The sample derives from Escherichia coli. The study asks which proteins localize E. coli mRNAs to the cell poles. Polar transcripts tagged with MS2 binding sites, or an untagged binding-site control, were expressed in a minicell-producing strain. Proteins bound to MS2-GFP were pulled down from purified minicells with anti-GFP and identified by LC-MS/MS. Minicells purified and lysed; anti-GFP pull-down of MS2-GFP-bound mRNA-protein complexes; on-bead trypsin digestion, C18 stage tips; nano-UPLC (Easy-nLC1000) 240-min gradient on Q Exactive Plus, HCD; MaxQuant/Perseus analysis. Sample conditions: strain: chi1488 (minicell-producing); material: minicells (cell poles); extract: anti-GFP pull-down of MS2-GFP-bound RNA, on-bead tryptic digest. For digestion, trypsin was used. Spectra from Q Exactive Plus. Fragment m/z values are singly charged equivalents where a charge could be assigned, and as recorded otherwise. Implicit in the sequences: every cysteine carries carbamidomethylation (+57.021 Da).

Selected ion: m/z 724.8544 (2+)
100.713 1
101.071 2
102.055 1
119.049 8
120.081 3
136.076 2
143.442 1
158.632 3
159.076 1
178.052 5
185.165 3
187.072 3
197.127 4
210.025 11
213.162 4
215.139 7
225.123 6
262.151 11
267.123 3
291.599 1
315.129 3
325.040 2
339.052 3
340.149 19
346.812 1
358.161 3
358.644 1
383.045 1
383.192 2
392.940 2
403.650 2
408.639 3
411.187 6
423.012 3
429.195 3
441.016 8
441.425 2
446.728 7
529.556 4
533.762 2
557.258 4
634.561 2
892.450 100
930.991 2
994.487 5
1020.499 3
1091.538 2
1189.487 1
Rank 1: ELDAQPTGFLDSR
Match confidence: 0.90
Runners-up: n/a
PTMs: none | Formula: C62H97N17O23 | Precursor mass error: -0.1 ppm | Bonds covered: 4 of 12 | Stretches of unproven order: E1-D3, P6-D11, S12-R13
What each peak is:
- 101.07: immonium Q
- 102.06: a(1)
- 120.08: immonium F
- 159.08: internal-TG
- 187.07: internal-DA
- 215.14: a(2)
- 225.12: b(2)-H2O
- 262.15: y(2)
- 315.13: internal-DAQ
- 340.15: b(3)-H2O
- 358.16: b(3)
- 411.19: b(4)-H2O
- 429.20: b(4)
- 446.73: y(8)(2+)
- 557.26: b(5)
- 892.45: y(8)
- 1020.50: y(9)
- 1091.54: y(10)